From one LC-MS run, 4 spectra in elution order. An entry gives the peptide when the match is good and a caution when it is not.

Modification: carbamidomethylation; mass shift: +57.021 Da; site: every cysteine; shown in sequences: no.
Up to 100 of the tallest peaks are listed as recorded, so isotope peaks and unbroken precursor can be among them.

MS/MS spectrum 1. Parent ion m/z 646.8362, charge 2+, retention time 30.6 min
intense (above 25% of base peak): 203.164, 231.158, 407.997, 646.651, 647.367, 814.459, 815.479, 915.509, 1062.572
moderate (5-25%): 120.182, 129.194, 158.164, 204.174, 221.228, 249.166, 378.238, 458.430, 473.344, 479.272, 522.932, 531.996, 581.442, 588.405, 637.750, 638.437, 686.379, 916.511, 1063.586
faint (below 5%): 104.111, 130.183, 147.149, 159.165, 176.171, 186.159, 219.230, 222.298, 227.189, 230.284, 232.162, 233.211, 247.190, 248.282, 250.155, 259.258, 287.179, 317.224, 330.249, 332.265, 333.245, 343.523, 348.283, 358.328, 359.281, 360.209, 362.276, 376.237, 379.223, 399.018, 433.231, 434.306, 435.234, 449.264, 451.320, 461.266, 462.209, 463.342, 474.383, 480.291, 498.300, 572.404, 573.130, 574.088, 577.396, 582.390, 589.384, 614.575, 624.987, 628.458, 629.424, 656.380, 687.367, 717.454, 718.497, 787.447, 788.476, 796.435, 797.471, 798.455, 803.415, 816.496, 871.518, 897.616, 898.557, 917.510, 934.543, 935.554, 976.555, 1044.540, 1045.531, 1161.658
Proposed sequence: MVFTPEDRLGK (0.60)
Annotated peaks: {"317.22": "y3", "796.44": "y7-H2O", "1044.54": "y9-H2O", "1062.57": "y9"}

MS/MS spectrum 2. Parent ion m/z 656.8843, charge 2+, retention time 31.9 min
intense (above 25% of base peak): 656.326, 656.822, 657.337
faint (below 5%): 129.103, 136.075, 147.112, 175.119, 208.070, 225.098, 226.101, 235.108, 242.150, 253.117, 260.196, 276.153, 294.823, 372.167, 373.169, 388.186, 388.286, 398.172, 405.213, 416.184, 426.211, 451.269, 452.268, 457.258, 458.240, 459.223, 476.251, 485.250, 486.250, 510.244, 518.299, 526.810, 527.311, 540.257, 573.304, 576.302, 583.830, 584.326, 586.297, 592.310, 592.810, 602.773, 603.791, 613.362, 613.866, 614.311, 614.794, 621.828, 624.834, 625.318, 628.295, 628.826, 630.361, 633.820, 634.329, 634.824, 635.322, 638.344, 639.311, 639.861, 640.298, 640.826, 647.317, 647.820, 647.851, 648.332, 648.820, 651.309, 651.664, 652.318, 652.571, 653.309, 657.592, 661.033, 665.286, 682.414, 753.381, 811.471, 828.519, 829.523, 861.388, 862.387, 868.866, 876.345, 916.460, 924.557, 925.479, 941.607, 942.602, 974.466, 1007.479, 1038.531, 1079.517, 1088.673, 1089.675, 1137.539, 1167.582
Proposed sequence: SHFIPTLEKLK (0.99)
Modifications: none
Annotated peaks: {"129.10": "y1-H2O", "147.11": "y1", "225.10": "b2", "226.10": "b2 13C", "260.20": "y2", "372.17": "b3", "373.17": "b3 13C", "388.29": "y3", "457.26": "a4", "485.25": "b4", "486.25": "b4 13C", "583.83": "b10^2", "613.36": "y10^2", "613.87": "y10^2 13C", "682.41": "internal-PTLEKL", "828.52": "y7", "829.52": "y7 13C", "925.48": "b8", "941.61": "y8", "942.60": "y8 13C", "1088.67": "y9", "1089.68": "y9 13C"}

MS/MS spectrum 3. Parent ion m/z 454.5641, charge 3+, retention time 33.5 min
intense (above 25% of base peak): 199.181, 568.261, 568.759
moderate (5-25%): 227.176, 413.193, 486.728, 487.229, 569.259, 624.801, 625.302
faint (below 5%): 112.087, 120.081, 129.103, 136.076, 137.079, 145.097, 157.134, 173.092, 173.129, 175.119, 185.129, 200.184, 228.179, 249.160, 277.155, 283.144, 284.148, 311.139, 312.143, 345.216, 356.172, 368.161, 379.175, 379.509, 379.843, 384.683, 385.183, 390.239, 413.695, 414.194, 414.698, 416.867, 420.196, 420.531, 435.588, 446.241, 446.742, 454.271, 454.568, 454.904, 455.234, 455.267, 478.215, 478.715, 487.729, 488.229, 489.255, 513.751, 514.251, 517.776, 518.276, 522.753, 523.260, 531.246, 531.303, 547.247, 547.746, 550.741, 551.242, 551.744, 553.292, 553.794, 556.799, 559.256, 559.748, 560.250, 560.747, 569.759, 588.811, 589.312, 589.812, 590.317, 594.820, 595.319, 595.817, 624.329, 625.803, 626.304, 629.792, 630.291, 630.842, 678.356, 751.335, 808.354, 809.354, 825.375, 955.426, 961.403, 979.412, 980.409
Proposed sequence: LIYFGGYGCRR (0.90)
Modifications: only the fixed ones
Annotated peaks: {"112.09": "immonium R-NH3", "120.08": "immonium F", "136.08": "immonium Y", "137.08": "immonium Y 13C", "175.12": "y1", "199.18": "a2", "200.18": "a2 13C", "227.18": "b2", "228.18": "b2 13C", "249.16": "internal-IY-CO", "277.16": "internal-IY", "283.14": "internal-YF-CO", "284.15": "internal-YF-CO 13C", "311.14": "internal-YF", "312.14": "internal-YF 13C", "356.17": "y5^2", "368.16": "internal-YFG", "379.18": "y9^3", "379.51": "y9^3 13C", "379.84": "y9^3 13C2", "384.68": "y6^2", "385.18": "y6^2 13C", "390.24": "b3", "413.19": "y7^2", "413.70": "y7^2 13C", "414.19": "y7^2 13C2", "414.70": "y7^2 13C3", "416.87": "y10^3", "454.57": "precursor^3", "454.90": "precursor^3 13C", "478.22": "y8-NH3^2", "478.72": "y8-NH3^2 13C", "486.73": "y8^2", "487.23": "y8^2 13C", "487.73": "y8^2 13C2", "488.23": "y8^2 13C3", "531.25": "y4-NH3", "559.75": "y9-NH3^2", "560.25": "y9-NH3^2 13C", "560.75": "y9-NH3^2 13C2", "568.26": "y9^2", "568.76": "y9^2 13C", "569.26": "y9^2 13C2", "569.76": "y9^2 13C3", "624.80": "y10^2", "625.30": "y10^2 13C", "625.80": "y10^2 13C2", "626.30": "y10^2 13C3", "751.34": "y6-NH3", "808.35": "y7-NH3", "809.35": "y7-NH3 13C", "825.38": "y7", "955.43": "y8-NH3"}

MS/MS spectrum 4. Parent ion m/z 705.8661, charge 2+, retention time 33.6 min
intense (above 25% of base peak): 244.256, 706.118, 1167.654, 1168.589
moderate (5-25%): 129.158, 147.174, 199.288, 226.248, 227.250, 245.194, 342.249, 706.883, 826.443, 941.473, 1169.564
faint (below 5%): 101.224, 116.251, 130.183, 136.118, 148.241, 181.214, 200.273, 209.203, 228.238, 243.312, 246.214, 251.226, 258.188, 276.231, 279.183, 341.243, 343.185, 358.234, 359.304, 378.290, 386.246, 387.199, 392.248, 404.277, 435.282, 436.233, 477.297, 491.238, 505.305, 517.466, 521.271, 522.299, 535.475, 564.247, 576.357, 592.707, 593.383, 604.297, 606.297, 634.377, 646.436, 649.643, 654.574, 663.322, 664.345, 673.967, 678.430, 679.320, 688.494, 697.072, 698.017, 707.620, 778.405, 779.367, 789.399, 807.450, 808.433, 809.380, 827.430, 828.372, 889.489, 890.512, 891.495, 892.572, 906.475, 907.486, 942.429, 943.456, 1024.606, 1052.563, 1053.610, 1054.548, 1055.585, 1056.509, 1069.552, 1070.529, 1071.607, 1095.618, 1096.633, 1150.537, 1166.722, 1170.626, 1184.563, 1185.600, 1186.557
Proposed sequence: LLDYVERYDPK (0.90)
Modifications: none
Annotated peaks: {"436.23": "b7-H2O^2", "789.40": "y6-H2O", "889.49": "b7", "906.48": "y7", "907.49": "y7 13C", "1069.55": "y8", "1150.54": "b9-NH3", "1184.56": "y9"}

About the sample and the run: Conditions of this sample: run type: standard. Tandem mass spectra were obtained by HCD. No biological sample was used; the peptides were synthesised.